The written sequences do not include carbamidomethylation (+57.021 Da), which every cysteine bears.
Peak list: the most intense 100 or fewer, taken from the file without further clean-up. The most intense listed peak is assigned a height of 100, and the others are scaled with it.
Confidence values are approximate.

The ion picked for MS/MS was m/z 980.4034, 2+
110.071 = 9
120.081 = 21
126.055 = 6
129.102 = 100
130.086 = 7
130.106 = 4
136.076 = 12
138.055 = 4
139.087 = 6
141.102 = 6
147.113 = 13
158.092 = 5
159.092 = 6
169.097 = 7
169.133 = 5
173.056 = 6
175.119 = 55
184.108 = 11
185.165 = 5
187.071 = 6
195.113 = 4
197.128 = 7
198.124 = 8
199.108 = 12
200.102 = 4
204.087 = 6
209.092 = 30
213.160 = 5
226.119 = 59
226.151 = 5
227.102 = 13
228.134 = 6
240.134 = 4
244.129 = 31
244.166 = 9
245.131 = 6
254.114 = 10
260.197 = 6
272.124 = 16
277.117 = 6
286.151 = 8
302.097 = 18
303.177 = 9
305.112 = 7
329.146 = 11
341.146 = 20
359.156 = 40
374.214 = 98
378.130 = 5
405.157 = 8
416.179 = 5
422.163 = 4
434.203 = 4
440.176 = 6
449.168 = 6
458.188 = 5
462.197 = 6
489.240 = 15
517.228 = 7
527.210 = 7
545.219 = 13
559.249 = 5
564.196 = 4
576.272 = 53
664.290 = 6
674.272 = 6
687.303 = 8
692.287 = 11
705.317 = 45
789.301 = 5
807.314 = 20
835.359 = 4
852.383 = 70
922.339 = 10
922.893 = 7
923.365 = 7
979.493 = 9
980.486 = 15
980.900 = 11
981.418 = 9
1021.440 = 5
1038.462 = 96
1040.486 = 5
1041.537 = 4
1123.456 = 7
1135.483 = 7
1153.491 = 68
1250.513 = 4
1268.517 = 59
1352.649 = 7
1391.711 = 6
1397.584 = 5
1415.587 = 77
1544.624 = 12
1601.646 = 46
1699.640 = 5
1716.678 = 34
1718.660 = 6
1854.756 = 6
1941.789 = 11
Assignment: DKDGEFDDWFESDAQR
Probability correct: 0.99
Chemical formula: C84H114N22O33; Error: +0.2 ppm; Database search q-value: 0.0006; Source protein: Protein ERGIC-53 (LOC118279868, A0A9R0F399); Residues: 300-315; Residues the ladder does not order: none
Fragment ions:
| m/z | ion |
|---|---|
| 175.119 | y1 |
| 303.177 | y2 |
| 374.214 | y3 |
| 489.240 | y4 |
| 576.272 | y5 |
| 705.317 | y6 |
| 852.383 | y7 |
| 1038.462 | y8 |
| 1153.491 | y9 |
| 1268.517 | y10 |
| 1415.587 | y11 |
| 1544.624 | y12 |
| 1601.646 | y13 |
| 1716.678 | y14 |
| 922.893 | y15++ |
| 244.129 | b2 |
| 359.156 | b3 |
| 416.179 | b4 |
| 545.219 | b5 |
| 692.287 | b6 |
| 807.314 | b7 |
| 922.339 | b8 |
| 158.092 | y1-NH3 |
| 286.151 | y2-NH3 |
| 559.249 | y5-NH3 |
| 687.303 | y6-H2O |
| 835.359 | y7-NH3 |
| 1021.440 | y8-NH3 |
| 1135.483 | y9-H2O |
| 1250.513 | y10-H2O |
| 1397.584 | y11-H2O |
| 1699.640 | y14-NH3 |
| 226.119 | b2-H2O |
| 227.102 | b2-NH3 |
| 341.146 | b3-H2O |
| 527.210 | b5-H2O |
| 674.272 | b6-H2O |
| 789.301 | b7-H2O |
| 517.228 | a5 |
| 664.290 | a6 |
| 173.056 | int(DG) |
| 187.071 | int(GE) |
| 200.102 | int(AQ) |
| 277.117 | int(EF) |
| 302.097 | int(DGE) |
| 378.130 | int(FDD) |
| 449.168 | int(DGEF) |
| 120.081 | imm. F |
| 159.092 | imm. W |
| 245.131 | b2 13C |

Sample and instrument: The study's record names Spodoptera frugiperda and Trichoplusia ni. Sample conditions: strain: Sf21; material: cells; extract: tryptic peptides, high pH reversed-phase prefractionated; method: MaxQuant Andromeda peak list, HCD FTMS. The enzyme used for digestion was trypsin. The peak lists were processed by MaxQuant, which moves fragments of known charge to their 1+ m/z.